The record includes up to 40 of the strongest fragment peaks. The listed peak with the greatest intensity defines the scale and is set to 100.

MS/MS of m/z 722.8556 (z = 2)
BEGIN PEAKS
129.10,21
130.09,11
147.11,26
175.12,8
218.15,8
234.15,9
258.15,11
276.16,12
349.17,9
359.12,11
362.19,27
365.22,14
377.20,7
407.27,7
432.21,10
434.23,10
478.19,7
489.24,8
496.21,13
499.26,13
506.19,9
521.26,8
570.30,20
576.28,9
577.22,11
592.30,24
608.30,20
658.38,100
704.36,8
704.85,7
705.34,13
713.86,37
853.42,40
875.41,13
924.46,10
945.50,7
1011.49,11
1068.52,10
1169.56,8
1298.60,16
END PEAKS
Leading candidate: GGARVEPADASGTEK 0.99
Chemical formula: C58H97N19O24
Calculated monoisotopic mass: 1443.6954 Da
Mass error: +0.9 ppm
Matched intensity: 49%
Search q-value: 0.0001
Source protein: 4-trimethylaminobutyraldehyde dehydrogenase (ALDH9A1, P49189)
Residues: 16-30
Observed mass: 1443.697 Da
Order not shown by the fragments: G1-E6, P7-D9
Fragment annotation: y1 (147.11), y2 (276.16), y3 (377.20), y4 (434.23), y5 (521.26), y6 (592.30), y9 (875.41), b6 (570.30), b9 (853.42), b10 (924.46), b11 (1011.49), b12 (1068.52), b13 (1169.56), b14 (1298.60), y1-H2O (129.10), y1-NH3 (130.09), y2-H2O (258.15), b13-H2O^2 (576.28), parent-H2O^2 (713.86)

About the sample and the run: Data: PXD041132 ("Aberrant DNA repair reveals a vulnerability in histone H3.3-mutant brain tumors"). Biological source: Homo sapiens. The study asks how pediatric glioma histone H3.3 mutations (K27M, G34R, G34V) affect histone modifications alongside aberrant DNA repair. U2OS cells expressing SNAP-tagged wild-type or mutant H3.3 were extracted, and histone bands were profiled for post-translational modifications by label-free LC-MS/MS, with solvent blanks included. Sample conditions: strain: U2OS; material: cells (histone gel bands from total extract). Digestion protease: trypsin. Instrument and fragmentation method: Q Exactive HF, HCD.